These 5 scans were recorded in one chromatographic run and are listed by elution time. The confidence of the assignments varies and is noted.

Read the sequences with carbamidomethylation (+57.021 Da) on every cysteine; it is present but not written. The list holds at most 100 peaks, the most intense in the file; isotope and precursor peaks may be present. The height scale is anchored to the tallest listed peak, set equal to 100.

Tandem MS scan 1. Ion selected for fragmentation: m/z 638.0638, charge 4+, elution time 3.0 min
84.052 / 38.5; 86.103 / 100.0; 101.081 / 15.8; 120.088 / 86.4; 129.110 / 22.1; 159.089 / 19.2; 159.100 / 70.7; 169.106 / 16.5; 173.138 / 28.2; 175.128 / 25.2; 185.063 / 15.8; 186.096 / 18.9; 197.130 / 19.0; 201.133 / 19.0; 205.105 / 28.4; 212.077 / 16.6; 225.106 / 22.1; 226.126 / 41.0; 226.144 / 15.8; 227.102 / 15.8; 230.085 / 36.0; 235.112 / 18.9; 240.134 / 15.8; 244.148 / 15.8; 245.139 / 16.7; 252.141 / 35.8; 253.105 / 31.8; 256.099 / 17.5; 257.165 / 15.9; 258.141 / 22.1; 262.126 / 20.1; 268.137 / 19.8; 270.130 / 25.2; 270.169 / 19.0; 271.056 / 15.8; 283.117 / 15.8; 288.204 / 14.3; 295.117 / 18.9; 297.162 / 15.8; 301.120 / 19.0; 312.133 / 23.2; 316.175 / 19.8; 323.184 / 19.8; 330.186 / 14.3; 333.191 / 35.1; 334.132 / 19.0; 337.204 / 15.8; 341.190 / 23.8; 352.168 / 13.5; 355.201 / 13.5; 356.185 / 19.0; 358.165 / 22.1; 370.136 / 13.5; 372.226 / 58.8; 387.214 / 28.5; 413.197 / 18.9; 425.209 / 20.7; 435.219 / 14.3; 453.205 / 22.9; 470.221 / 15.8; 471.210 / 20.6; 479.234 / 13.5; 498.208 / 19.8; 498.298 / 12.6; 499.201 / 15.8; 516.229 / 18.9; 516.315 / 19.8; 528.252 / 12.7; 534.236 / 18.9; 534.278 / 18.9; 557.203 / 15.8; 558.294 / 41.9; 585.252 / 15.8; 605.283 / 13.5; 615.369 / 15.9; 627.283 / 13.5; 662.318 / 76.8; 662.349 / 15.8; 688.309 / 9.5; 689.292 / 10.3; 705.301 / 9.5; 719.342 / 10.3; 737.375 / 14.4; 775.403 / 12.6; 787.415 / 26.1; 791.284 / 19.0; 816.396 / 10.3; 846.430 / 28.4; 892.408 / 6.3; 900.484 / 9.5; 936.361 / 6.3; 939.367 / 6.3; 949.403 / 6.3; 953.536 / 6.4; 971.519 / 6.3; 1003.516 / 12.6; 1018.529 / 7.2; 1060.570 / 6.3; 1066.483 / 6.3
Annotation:
* 372.226 = y3
* 558.294 = y4
* 787.415 = y6
* 900.484 = y7
* 971.519 = y8
* 534.236 = b4
* 939.367 = b7
* 258.141 = y2-NH3
* 355.201 = y3-NH3
* 953.536 = y8-H2O
* 516.229 = b4-H2O
* 159.089 = imm W
Proposed sequence: SLWM(+15.99)FEEQIEPATALTQWPQK
P(correct): 90%
Alternatives: none found

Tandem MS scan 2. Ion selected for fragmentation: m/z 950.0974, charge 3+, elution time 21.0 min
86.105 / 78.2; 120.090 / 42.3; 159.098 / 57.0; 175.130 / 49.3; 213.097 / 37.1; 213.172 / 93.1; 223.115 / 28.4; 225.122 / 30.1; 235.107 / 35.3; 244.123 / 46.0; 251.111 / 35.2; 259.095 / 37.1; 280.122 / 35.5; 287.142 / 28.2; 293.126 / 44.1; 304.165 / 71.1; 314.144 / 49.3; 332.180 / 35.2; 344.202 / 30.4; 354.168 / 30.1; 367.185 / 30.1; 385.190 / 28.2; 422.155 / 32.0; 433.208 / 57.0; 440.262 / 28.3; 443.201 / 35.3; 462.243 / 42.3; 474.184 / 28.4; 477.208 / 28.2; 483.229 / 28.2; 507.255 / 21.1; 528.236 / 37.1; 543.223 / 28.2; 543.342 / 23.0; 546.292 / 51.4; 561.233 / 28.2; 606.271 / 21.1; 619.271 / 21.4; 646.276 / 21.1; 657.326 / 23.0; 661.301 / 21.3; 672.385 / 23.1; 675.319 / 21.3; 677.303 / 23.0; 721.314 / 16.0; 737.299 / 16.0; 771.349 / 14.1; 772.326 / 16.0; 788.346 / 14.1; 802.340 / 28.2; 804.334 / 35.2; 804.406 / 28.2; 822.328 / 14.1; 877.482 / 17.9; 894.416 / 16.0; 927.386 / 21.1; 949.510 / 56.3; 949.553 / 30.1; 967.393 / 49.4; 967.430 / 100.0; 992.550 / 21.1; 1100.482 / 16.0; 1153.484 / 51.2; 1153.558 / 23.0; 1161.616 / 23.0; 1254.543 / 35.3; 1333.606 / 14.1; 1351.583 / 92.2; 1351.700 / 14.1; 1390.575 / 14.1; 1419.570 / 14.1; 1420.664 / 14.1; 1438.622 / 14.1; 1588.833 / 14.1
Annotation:
* 304.165 = y2
* 433.208 = y3
* 546.292 = y4
* 675.319 = y5
* 967.430 = y7
* 1254.543 = y9
* 1438.622 = y11
* 344.202 = b3
* 657.326 = y5-H2O
* 619.271 = y9-NH3++
* 1333.606 = y10-H2O
* 1420.664 = y11-H2O
Proposed sequence: LVMLESYTPDFNSPTWYEELEER
P(correct): 90%
Alternatives: none found

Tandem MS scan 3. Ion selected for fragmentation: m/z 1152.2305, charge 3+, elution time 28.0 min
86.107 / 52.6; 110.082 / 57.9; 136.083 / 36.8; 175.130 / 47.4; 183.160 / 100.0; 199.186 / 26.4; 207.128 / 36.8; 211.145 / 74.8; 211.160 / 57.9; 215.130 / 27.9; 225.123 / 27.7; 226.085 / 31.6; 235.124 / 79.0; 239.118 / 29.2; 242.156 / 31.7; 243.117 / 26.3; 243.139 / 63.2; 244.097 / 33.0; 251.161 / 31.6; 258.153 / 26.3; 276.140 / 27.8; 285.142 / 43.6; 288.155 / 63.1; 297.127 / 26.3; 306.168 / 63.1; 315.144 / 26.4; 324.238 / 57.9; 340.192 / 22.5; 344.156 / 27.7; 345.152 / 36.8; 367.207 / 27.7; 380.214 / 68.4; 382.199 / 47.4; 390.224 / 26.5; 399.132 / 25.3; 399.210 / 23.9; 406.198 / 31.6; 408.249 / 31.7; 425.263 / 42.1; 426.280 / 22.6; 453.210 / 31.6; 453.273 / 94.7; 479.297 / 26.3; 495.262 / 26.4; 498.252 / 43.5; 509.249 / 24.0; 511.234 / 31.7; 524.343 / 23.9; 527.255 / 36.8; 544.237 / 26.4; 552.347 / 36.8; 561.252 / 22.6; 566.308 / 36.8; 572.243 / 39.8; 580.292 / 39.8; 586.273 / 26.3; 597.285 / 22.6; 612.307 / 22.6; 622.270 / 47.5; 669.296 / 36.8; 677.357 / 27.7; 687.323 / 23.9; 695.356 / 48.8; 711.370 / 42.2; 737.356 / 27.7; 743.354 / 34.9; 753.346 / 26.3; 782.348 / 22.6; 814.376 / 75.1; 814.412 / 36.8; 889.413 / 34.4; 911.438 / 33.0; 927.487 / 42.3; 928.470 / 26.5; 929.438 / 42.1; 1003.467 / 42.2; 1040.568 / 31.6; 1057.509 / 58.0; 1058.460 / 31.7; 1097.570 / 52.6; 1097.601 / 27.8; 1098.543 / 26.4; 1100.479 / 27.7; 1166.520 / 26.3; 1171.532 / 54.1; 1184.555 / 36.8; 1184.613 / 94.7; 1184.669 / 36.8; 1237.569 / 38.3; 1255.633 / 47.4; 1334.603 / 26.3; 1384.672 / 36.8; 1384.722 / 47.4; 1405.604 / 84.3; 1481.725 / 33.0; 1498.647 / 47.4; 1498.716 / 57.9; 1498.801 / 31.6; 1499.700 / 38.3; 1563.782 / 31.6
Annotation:
* 425.263 = y3
* 1255.633 = y11
* 1384.722 = y12
* 1498.716 = y13
* 566.308 = b5
* 695.356 = b6
* 929.438 = b8
* 1057.509 = b9
* 1171.532 = b10
* 586.273 = b10++
* 1334.603 = b11
* 1481.725 = y13-NH3
* 911.438 = b8-H2O
* 743.354 = b13-NH3++
Proposed sequence: APHFLESFQNYAPLLEVNETSGLLQCAHLR
P(correct): 90%
Alternatives: none found

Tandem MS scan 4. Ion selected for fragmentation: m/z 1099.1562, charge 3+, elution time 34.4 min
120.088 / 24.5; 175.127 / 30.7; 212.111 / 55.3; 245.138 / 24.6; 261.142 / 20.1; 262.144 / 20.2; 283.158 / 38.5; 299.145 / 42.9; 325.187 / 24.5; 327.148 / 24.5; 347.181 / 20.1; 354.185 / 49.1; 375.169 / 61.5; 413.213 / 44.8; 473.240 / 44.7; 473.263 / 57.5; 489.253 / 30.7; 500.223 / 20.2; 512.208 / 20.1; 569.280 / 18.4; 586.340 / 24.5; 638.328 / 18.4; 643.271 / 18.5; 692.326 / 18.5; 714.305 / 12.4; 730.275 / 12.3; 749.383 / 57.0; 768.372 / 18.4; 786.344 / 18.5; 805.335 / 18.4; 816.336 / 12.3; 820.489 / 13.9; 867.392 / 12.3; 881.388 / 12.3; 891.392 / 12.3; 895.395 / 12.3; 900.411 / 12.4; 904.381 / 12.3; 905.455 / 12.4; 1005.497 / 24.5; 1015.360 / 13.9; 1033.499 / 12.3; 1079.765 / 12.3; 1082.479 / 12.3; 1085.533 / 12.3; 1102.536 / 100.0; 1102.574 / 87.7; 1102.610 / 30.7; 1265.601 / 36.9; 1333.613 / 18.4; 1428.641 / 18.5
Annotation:
* 262.144 = y2
* 473.240 = y5
* 749.383 = y7
* 1005.497 = y10
* 1265.601 = y12
Proposed sequence: GLGWEYM(+15.99)GEWNGLFPNYYPANAYLPGGSR
P(correct): 30%
Alternatives: GIGWEYM(+15.99)GEWNGLFPNYYPANAYLPGGSR - 30%
The I/L forms fit the peaks equally well.

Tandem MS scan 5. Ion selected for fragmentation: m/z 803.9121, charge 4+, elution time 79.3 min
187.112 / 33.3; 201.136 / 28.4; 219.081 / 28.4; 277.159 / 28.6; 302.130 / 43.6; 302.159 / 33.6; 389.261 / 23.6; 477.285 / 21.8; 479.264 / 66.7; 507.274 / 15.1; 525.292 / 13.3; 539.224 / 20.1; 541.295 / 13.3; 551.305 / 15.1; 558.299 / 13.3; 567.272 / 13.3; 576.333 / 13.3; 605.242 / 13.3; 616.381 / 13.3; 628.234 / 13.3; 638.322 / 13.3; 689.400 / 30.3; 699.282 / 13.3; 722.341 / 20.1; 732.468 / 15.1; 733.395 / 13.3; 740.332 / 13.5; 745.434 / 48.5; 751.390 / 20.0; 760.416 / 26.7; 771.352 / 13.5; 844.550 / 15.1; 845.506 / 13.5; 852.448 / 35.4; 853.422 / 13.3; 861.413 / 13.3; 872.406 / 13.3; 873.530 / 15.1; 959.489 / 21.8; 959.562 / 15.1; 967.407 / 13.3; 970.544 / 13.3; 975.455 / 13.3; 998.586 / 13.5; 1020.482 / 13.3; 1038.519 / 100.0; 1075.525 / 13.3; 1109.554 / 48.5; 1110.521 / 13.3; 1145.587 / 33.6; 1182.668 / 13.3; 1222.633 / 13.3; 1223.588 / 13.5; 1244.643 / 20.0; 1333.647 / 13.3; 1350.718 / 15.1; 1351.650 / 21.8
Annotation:
* 616.381 = y5
* 745.434 = y6
* 1145.587 = y10
* 1244.643 = y11
* 479.264 = b4
* 689.400 = b6
* 873.530 = b8
* 558.299 = b5-H2O
Proposed sequence: HLDIPIAISDATSLTEAGYVGEDVENILTR
P(correct): 60%
Alternatives: none found

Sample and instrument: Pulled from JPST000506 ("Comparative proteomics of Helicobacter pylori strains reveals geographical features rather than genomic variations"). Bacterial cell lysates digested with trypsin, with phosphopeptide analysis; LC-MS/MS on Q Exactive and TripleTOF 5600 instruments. Sample details: organism: Helicobacter pylori. Protein digestion was performed with trypsin.